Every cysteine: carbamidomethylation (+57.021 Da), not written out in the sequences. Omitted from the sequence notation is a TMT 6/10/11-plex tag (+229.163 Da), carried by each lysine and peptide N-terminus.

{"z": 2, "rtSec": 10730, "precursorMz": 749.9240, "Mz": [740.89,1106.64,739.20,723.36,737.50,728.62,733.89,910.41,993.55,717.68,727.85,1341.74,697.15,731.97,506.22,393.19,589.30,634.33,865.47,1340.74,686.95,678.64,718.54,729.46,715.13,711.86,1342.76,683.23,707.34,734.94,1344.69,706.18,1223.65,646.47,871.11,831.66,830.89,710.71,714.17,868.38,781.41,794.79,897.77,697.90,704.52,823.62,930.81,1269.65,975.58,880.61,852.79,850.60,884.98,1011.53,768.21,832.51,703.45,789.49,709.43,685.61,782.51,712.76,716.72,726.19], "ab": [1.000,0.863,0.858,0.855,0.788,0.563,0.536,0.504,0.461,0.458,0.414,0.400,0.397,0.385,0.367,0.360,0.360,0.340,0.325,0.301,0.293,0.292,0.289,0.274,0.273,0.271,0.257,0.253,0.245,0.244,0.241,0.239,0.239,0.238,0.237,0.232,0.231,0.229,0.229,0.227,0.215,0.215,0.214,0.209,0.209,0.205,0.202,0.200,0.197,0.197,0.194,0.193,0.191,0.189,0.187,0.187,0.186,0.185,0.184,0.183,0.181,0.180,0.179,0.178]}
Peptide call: YIQFETLVTR, confident, 99%
PTMs: only the fixed ones
Calculated monoisotopic mass: 1497.8394 Da
Mass error: -4.0 ppm
Cleavages seen: 7 of 9
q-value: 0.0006
Organism: Rattus norvegicus
Residues the ladder does not order: L7-V8, T9-R10
Fragment ions: 589.30: y5; 865.47: y7; 993.55: y8; 1106.64: y9; 393.19: b1; 506.22: b2; 634.33: b3; 781.41: b4; 910.41: b5; 1011.53: b6; 1223.65: b8; 740.89: precursor-H2O++

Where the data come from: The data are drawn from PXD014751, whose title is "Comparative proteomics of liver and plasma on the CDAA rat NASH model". The biological material was derived from Rattus norvegicus. Recorded for this sample: strain: Han Wistar (RjHan:WI); time: 12 weeks on diet; diet: CDAA and CSAA animals mixed in one TMT plex. The proteins had been digested by trypsin. MS instrument: Orbitrap Fusion Lumos | fragmentation: CID. The fragment scans are low resolution (about ±0.5 m/z).